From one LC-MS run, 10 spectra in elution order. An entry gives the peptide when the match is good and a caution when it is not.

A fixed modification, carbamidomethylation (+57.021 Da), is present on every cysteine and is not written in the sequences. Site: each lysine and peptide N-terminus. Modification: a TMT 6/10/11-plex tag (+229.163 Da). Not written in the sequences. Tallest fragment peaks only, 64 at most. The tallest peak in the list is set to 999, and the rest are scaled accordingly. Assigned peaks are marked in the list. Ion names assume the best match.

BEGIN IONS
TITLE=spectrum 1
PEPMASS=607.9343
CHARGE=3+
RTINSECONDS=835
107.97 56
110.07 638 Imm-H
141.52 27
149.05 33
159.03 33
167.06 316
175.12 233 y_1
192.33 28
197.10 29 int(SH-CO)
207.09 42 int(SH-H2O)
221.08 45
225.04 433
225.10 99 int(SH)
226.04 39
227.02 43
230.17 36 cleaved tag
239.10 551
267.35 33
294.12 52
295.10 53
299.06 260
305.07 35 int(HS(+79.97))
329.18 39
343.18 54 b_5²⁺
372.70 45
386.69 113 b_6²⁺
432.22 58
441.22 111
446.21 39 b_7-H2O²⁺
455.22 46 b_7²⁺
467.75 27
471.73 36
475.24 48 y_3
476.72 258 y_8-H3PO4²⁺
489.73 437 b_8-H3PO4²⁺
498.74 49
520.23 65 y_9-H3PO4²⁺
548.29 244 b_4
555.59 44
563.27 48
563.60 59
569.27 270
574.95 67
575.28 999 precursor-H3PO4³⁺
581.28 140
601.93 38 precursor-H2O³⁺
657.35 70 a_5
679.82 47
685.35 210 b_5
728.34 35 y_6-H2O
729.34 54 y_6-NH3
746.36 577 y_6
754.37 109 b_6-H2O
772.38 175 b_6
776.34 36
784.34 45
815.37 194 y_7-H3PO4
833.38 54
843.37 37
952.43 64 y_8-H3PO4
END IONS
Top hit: SSGSHSHS(+79.97)PSSHYR - firm
Modifications: phosphorylation on S8 | Elemental formula: C69[13C]4H110N24[15N]O28P | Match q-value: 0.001

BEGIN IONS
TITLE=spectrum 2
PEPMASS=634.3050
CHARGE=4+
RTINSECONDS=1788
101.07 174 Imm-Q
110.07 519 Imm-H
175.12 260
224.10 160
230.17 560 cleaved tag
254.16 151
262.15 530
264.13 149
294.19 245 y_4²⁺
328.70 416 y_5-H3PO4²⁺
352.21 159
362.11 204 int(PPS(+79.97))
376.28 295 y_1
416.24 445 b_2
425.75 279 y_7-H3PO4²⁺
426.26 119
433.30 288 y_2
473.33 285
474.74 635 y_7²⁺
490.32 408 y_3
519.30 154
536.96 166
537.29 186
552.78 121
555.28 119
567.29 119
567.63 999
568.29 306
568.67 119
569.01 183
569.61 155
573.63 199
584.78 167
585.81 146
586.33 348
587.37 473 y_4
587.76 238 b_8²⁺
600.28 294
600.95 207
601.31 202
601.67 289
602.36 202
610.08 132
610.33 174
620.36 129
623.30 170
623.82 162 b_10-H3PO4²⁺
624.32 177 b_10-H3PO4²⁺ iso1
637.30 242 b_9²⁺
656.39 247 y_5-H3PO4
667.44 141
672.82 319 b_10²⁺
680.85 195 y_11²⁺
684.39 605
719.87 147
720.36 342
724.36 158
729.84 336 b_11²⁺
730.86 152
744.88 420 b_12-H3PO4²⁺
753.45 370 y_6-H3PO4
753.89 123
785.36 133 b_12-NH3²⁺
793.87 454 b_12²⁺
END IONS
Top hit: ADHRSS(+79.97)PNVANQPPS(+79.97)PGGK - good or ADHRS(+79.97)SPNVANQPPS(+79.97)PGGK - speculative
Modifications: phosphorylation on S6 and phosphorylation on S15 | Elemental formula: C95[13C]8H168N30[15N]2O38P2

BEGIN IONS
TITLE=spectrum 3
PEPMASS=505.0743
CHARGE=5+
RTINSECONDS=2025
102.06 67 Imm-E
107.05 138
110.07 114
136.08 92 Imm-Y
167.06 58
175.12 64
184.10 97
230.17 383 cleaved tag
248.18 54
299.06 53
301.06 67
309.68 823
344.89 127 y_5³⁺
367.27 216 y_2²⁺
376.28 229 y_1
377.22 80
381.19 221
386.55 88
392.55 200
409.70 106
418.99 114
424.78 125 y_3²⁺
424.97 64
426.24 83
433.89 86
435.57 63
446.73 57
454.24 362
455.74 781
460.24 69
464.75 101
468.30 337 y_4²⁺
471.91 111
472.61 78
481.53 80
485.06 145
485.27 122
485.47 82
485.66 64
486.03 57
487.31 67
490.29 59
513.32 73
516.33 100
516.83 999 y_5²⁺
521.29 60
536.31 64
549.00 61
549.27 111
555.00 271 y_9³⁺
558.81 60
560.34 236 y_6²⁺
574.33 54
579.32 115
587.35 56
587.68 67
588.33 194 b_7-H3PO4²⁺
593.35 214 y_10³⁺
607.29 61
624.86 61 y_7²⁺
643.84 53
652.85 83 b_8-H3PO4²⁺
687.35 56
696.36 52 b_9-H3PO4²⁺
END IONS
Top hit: SYS(+79.97)PDGKESPSDKK - fair or S(+79.97)YSPDGKESPSDKK - speculative

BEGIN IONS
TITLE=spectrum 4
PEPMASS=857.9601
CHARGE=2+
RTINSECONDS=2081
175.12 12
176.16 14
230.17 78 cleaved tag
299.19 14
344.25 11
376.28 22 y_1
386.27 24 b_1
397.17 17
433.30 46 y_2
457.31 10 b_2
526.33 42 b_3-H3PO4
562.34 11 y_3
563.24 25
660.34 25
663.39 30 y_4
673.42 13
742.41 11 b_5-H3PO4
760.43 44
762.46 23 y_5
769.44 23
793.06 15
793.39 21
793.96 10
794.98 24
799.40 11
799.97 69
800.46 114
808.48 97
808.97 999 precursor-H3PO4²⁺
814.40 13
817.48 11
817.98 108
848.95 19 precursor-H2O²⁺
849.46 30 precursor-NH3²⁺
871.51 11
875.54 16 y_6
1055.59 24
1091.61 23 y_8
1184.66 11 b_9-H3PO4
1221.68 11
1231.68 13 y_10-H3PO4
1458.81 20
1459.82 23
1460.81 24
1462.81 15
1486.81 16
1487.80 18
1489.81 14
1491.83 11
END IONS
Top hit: RAS(+79.97)SEIVTEGK - good
Modifications: phosphorylation on S3 | Elemental formula: C64[13C]8H126N17[15N]2O26P | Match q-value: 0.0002

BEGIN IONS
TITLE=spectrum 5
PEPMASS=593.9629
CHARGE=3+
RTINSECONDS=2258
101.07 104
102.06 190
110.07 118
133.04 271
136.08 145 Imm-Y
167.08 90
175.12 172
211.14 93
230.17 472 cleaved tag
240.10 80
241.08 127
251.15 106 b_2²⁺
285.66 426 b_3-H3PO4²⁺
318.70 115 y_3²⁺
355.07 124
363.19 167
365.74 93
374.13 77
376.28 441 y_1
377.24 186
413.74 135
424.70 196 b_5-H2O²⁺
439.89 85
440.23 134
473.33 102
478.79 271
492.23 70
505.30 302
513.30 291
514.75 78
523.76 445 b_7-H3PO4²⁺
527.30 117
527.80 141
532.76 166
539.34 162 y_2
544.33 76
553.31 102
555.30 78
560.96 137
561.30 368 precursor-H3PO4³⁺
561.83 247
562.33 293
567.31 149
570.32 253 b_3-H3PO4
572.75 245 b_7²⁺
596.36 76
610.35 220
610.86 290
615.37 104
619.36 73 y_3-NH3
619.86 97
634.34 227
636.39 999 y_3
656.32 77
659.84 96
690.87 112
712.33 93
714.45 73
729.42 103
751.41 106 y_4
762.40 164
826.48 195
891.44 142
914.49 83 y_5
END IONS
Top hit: RDS(+79.97)PTYDPYK - firm
Modifications: phosphorylation on S3 | Elemental formula: C71[13C]8H121N16[15N]2O26P | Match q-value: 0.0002

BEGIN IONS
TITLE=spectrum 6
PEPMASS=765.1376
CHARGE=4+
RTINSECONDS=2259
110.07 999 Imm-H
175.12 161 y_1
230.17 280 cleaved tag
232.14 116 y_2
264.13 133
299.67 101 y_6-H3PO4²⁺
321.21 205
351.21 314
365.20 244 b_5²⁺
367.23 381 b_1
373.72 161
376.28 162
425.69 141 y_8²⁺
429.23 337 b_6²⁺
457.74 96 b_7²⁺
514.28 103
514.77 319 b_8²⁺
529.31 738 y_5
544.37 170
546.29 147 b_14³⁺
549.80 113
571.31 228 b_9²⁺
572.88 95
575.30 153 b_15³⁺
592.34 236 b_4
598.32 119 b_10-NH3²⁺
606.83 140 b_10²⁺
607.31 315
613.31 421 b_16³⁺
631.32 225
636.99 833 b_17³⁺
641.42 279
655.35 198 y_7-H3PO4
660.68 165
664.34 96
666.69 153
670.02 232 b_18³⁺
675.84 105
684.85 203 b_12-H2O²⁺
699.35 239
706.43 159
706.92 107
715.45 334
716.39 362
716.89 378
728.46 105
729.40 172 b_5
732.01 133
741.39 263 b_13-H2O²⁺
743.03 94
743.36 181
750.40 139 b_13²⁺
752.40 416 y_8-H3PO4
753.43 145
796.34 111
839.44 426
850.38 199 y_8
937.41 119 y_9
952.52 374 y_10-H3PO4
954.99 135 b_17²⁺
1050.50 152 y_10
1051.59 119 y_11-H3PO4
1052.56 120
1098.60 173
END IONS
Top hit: HPGAHQGNLASSLHSNAVISPGS(+79.97)PSLGR - firm
Modifications: phosphorylation on S23 | Elemental formula: C124[13C]4H207N41[15N]O43P | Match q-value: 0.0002

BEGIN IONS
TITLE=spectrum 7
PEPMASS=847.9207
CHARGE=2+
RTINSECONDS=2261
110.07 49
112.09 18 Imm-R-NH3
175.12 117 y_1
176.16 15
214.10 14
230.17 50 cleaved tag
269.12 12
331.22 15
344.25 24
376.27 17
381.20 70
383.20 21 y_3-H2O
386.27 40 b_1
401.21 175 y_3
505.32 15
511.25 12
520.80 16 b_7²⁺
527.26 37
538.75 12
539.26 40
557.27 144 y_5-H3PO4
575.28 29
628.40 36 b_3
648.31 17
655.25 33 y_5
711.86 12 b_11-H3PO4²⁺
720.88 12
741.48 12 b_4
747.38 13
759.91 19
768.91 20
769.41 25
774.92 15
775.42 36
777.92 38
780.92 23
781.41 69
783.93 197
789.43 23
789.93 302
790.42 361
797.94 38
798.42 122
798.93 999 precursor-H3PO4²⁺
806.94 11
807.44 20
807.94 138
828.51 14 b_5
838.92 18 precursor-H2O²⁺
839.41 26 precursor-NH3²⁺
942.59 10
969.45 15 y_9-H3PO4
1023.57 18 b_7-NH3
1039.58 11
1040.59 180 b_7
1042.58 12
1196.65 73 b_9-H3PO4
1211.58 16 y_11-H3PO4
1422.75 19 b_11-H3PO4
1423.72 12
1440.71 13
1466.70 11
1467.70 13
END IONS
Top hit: RLEISPDSS(+79.97)PER - good or RLEISPDS(+79.97)SPER - speculative
Modifications: phosphorylation on S9 | Elemental formula: C65[13C]4H117N19[15N]O27P

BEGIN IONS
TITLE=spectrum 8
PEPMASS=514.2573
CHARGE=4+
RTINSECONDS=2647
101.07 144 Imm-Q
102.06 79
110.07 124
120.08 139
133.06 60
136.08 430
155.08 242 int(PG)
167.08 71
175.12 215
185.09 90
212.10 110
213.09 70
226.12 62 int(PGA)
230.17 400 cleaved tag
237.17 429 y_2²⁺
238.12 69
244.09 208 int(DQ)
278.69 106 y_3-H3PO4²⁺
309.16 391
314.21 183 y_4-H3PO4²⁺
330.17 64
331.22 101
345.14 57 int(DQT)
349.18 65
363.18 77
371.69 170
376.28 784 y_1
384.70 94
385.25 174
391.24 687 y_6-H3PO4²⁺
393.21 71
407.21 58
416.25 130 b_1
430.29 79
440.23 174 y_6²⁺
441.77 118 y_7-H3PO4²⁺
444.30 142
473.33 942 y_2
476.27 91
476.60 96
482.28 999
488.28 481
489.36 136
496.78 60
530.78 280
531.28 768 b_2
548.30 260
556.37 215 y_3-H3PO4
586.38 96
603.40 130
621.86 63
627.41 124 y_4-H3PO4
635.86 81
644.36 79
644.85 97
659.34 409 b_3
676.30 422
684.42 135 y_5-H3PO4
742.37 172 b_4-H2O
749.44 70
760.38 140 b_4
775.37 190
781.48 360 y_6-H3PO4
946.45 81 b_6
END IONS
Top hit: WDQTADQTPGAT(+79.97)PK - firm
Modifications: phosphorylation on T12 | Elemental formula: C81[13C]8H139N20[15N]2O31P | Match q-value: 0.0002

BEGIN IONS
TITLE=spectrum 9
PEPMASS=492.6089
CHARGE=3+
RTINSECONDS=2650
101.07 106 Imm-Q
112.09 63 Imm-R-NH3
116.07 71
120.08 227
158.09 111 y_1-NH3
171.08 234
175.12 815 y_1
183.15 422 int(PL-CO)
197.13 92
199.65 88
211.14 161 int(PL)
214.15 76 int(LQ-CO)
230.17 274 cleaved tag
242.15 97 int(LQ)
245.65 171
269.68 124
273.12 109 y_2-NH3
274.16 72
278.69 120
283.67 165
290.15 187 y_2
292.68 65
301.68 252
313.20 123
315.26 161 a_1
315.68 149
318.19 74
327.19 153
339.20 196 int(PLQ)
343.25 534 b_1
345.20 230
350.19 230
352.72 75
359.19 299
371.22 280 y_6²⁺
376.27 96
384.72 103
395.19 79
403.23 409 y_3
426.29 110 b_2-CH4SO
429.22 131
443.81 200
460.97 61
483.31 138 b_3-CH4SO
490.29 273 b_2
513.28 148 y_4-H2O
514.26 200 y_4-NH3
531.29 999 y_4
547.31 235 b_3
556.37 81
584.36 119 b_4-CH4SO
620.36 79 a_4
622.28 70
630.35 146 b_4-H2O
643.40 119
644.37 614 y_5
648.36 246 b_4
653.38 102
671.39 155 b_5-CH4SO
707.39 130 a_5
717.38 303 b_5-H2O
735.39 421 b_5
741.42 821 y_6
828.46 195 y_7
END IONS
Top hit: IM(+15.99)GTSPLQIDR - firm
Modifications: oxidation on M2 | Elemental formula: C60[13C]4H111N16[15N]O20S | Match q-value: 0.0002

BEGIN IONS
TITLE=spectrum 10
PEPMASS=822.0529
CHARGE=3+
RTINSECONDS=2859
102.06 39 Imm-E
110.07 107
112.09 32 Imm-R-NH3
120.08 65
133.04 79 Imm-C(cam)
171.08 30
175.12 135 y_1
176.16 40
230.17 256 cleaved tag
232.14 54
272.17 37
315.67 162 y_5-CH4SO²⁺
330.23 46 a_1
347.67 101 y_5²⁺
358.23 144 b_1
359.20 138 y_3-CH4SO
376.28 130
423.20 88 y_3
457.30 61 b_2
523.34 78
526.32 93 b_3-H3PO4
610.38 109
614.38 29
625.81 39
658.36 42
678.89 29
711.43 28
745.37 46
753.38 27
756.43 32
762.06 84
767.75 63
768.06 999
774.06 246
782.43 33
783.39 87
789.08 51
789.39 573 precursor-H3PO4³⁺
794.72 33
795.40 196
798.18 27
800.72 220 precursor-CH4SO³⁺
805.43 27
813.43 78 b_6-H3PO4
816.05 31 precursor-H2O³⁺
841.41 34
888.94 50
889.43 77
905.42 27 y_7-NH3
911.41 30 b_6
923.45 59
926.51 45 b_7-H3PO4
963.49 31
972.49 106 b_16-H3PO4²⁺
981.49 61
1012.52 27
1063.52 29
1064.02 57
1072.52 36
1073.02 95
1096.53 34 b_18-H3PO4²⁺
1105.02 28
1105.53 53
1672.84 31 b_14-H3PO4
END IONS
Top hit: QVS(+79.97)ASELCTSGILDRDTM(+15.99)R - fair or QVSAS(+79.97)ELCTSGILDRDTM(+15.99)R - speculative

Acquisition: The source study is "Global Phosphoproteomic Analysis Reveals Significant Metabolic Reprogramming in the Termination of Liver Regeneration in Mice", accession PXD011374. Species of origin: Mus musculus. The study maps protein phosphorylation in mouse liver at day 5 after partial hepatectomy, the termination phase of liver regeneration. It compares this with control liver. Samples were TMT-labelled and pooled, fractionated by high-pH reverse-phase chromatography, and phosphopeptides were enriched before LC-MS/MS. Liver lysed in 8 M urea, reduced, alkylated and trypsin-digested. Peptides TMT-labelled and pooled, fractionated by high-pH reverse-phase HPLC into 12 fractions, IMAC phosphopeptide enrichment, then LC-MS/MS on a Q Exactive Plus. The proteins had been digested by trypsin. The instrument in this experiment was Q Exactive Plus; ions were fragmented by HCD.